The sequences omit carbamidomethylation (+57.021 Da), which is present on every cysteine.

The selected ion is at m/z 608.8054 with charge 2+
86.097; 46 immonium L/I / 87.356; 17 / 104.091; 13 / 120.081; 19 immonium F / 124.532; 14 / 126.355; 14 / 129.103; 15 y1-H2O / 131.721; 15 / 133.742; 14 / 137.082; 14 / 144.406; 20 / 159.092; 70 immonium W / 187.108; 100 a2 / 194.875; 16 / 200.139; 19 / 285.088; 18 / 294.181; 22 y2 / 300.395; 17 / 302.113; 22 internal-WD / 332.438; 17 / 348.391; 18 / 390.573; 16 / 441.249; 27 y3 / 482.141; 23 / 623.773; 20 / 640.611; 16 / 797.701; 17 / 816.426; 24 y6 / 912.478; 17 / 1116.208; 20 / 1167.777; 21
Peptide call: DVWDFIFFK [90%]
Modifications: none; Mass error: -0.2 ppm; Explained intensity: 48%; Bonds covered: 3 of 8; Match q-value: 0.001; Precursor neutral mass: 1215.596 Da

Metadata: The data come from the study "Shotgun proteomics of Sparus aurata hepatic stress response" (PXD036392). Species sampled: Sparus aurata. Experimental condition: material: liver; trial: net handling; time: 45 days. The sample was digested using trypsin. Recorded on Q Exactive.